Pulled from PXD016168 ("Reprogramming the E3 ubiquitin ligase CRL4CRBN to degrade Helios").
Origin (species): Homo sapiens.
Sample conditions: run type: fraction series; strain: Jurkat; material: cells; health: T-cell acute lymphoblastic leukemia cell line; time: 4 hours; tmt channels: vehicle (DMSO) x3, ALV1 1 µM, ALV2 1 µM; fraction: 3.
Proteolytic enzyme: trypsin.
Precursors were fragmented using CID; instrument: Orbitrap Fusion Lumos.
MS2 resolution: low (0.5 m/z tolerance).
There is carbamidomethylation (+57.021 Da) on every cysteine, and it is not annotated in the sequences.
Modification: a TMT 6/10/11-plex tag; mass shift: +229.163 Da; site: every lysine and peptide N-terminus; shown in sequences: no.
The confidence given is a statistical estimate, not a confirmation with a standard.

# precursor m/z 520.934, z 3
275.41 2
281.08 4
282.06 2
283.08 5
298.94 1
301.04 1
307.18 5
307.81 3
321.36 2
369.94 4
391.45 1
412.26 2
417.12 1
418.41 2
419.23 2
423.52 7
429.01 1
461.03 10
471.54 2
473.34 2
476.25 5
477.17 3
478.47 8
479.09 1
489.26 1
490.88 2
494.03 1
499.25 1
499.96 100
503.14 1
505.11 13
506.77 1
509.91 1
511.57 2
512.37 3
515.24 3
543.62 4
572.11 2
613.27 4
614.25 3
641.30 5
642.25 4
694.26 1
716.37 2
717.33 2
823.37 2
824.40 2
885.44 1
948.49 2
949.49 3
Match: M[+15.9949]TYPPLHGPM[+15.9949]R
ID confidence: 99%
Modified residues: oxidation on M1 and oxidation on M10 | Theoretical neutral mass: 1559.7791 Da | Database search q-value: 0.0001 | Protein: Protein PRRC2C (PRRC2C, Q9Y520) | Protein positions: 256-266 | Order not shown by the fragments: M1-T2, P4-L6, P9-R11
Ion assignments:
307.18  y5++
461.03  y8++
476.25  y4+
478.47  b2+
543.62  b7++
572.11  b8++
641.30  b3+